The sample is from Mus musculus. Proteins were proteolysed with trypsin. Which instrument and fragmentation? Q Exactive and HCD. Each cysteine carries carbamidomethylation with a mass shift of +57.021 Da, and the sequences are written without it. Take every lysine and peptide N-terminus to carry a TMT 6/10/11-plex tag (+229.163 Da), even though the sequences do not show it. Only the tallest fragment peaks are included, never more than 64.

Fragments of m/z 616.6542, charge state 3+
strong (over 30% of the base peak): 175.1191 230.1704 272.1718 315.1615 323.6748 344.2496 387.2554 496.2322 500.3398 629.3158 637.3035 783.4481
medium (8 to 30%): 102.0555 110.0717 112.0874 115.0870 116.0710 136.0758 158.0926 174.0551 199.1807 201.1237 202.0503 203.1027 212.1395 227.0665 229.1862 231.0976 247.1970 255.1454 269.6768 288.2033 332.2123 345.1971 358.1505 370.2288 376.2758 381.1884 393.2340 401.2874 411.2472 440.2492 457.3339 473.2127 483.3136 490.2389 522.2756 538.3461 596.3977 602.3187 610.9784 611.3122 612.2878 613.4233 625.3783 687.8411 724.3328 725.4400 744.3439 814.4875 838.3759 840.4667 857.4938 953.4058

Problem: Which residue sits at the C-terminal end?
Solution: Arginine, symbol R.

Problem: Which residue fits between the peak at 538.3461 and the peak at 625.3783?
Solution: Subtraction gives 87.0322, which matches the residue mass of serine (S) (87.0320).

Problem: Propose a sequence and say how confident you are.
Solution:
- YEDSNNLGTSHLLR | very strong, 99%

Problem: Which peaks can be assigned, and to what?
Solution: 102.0555: immonium E | 110.0717: immonium H | 112.0874: immonium R-NH3 | 136.0758: immonium Y | 158.0926: y1-NH3+ | 175.1191: y1+ | 230.1704: cleaved tag | 269.6768: y4++ | 288.2033: y2+ | 393.2340: b1+ | 401.2874: y3+ | 522.2756: b2+ | 538.3461: y4+ | 610.9784: precursor-NH3+++ | 611.3122: precursor-NH3+++ isotope | 625.3783: y5+ | 637.3035: b3+ | 724.3328: b4+ | 783.4481: y7+ | 838.3759: b5+

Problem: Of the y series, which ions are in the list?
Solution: y1, y2, y3, y4, y5 and y7.

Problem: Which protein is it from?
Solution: Cytochrome b-c1 complex subunit 2, mitochondrial (Uqcrc2, Q9DB77), residues 71 to 84.

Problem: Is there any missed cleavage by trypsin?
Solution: No missed cleavages.